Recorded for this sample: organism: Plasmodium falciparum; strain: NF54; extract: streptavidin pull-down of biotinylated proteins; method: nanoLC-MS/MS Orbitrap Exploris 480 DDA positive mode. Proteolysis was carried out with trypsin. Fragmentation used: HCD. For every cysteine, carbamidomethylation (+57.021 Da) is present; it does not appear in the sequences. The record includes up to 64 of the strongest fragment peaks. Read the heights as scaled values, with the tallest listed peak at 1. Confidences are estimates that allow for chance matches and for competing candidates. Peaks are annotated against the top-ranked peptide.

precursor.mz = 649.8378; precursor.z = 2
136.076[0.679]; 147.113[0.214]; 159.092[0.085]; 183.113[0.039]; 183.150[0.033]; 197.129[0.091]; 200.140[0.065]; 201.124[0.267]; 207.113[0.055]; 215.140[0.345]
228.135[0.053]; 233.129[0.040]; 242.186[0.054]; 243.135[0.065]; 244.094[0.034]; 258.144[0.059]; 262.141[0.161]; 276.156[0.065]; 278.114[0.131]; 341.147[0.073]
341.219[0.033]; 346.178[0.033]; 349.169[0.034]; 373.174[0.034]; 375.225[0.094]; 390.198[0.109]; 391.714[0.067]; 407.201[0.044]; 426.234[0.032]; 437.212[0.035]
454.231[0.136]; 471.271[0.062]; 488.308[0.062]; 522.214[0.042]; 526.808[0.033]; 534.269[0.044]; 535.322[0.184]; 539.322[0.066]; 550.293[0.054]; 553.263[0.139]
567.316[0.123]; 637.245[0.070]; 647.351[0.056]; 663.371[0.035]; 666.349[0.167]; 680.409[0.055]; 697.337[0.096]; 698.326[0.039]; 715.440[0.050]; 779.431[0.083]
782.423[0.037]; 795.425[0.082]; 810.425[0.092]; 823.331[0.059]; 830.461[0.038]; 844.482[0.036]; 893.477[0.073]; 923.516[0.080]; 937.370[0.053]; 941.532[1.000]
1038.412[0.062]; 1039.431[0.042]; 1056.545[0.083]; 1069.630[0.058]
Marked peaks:
imm(Y)	136.076
a2+	215.140
y1+	147.113
y5+	666.349
y4+	553.263
y3+	390.198
y8+	1056.545
y6+	779.431
y7+	893.477
y2+	276.156
b2+	243.135
y2-H2O+	258.144
y3-NH3+	373.174
int(NIL)	341.219
Peptide matches:
#1 EIYNILYNEK, 99%
Formula: C60H91N13O19
Precursor mass error: +4.3 ppm
Intensity explained: 33%
Cleavages seen: 8 of 9
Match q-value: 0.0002
Another precursor seems to contribute: DLKPENILLDK, 2+, precursor 649.37. Ions: y2+ 262.141, y3+ 375.225, y4+ 488.308, y6+ 715.440, y7+ 844.482, b8+ 923.516, y8+ 941.532, y9+ 1069.630